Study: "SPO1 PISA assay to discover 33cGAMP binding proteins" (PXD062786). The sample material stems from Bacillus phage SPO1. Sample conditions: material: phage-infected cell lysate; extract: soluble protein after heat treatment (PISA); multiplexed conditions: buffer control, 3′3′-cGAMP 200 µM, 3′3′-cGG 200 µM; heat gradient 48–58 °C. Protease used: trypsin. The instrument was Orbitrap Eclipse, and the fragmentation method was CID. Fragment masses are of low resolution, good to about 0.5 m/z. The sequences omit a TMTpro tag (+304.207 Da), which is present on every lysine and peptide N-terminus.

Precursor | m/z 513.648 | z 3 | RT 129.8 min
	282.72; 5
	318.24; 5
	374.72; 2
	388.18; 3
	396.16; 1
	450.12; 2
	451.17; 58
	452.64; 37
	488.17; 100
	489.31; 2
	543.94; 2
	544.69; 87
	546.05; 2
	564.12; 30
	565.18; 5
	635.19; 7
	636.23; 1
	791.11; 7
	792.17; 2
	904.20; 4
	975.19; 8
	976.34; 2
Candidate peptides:
* IDEELALK (99%)
Modifications: only the fixed ones
Formula: C57[13C]14H121N11[15N]4O21
Theoretical neutral mass: 1537.9213 Da
Matched intensity: 97%
Cleavages seen: 4 of 7
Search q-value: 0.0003
Assignments: y1 +K 451.17 | y2 +L 564.12 | y2^2+ 282.72 | y3 +A 635.19 | y3^2+ 318.24 | y4^2+ +L 374.72 | b4 791.11 | b5 +L 904.20 | b5^2+ 452.64 | b6 +A 975.19 | b6^2+ 488.17 | b7^2+ +L 544.69 | y2-H2O 546.05 | y2 M+1 565.18 | y3 M+1 636.23 | b4 M+1 792.17 | b6 M+1 976.34